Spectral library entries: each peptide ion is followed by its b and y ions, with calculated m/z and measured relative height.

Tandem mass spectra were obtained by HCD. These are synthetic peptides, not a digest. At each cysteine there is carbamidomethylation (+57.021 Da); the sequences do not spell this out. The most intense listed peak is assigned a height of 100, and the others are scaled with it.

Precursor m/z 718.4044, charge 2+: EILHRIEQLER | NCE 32
175.119 100 y1
243.134 20 b2
304.162 6 y2
417.246 3 y3
446.256 3 b7 2+
472.270 4 y7 2+
493.277 7 b4
510.285 20 b8 2+
540.799 15 y8 2+
545.304 28 y4
566.827 8 b9 2+
597.341 13 y9 2+
631.349 16 b10 2+
649.378 14 b5
653.883 76 y10 2+
674.347 12 y5
762.462 7 b6
787.431 32 y6
891.505 25 b7
943.532 3 y7
1019.563 12 b8
1132.647 10 b9
1261.690 50 b10

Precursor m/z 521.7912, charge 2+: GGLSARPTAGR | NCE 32
175.119 33 y1
228.134 19 b3
232.140 4 y2
251.143 4 y5 2+
303.178 4 y3
315.166 15 b4
329.193 4 y6 2+
364.712 6 y7 2+
386.203 6 b5
408.228 4 y8 2+
464.770 5 y9 2+
501.278 100 y5
542.305 28 b6
740.405 6 b8
811.442 8 b9
868.464 27 b10

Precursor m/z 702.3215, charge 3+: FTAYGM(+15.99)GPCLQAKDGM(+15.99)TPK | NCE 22
147.113 1 y1
244.166 3 y2
249.123 33 b2
320.160 13 b3
396.700 2 y7 2+
483.224 10 b4
496.247 2 y9 2+
540.245 2 b5
549.270 4 y5
664.297 4 y6
681.331 40 y12 2+
687.281 4 b6
709.842 53 y13 2+
744.302 3 b7
783.360 22 y14 2+
792.392 2 y7
811.870 100 y15 2+
863.429 3 y8
893.402 62 y16 2+
928.921 72 y17 2+
979.444 10 y18 2+

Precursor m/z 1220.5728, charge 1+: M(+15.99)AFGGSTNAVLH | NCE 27
156.077 22 y1
219.080 4 b2
269.161 32 y2
366.148 9 b3
368.229 26 y3
423.170 5 b4
439.266 34 y4
480.191 8 b5
553.309 33 y5
567.223 10 b6
654.357 28 y6
668.271 7 b7
741.389 14 y7
782.314 19 b8
798.410 16 y8
853.351 100 b9
855.432 44 y9
952.419 96 b10
1002.500 54 y10
1065.503 89 b11
1073.537 17 y11

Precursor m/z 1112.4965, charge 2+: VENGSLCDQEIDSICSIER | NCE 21
175.119 27 y1
304.162 37 y2
343.161 8 b3
400.183 5 b4
417.246 12 y3
487.215 12 b5
504.278 36 y4
600.299 16 b6
664.308 90 y5
760.329 13 b7
777.392 23 y6
864.424 51 y7
869.393 6 y14 2+
875.356 19 b8
941.419 19 y16 2+
979.451 83 y8
998.441 100 y17 2+
1003.415 18 b9
1062.962 13 y18 2+
1092.535 50 y9
1132.458 29 b10
1221.578 32 y10
1245.542 39 b11
1349.637 30 y11
1360.568 28 b12
1464.663 36 y12
1560.685 19 b14
1624.694 56 y13
1720.715 10 b15
1737.778 22 y14
1824.810 11 y15
1920.831 7 b17

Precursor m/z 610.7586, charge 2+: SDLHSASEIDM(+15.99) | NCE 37
166.053 100 y1
203.066 3 b2
281.080 87 y2
316.150 1 b3
394.164 5 y3
414.180 1 b8 2+
453.209 46 b4
540.241 36 b5
611.278 26 b6
698.310 21 b7
827.353 32 b8
940.437 5 b9
1055.464 6 b10

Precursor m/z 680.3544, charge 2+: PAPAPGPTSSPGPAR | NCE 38
169.097 80 b2
175.119 18 y1
266.150 22 b3
337.187 14 b4
343.209 2 y3
400.230 5 y4
435.227 29 y9 2+
463.738 8 y10 2+
497.283 32 y5
512.265 76 y11 2+
547.783 12 y12 2+
584.315 14 y6
671.347 22 y7
772.395 15 y8
869.448 24 y9
926.469 45 y10
1023.522 100 y11
1094.559 13 y12
1191.612 17 y13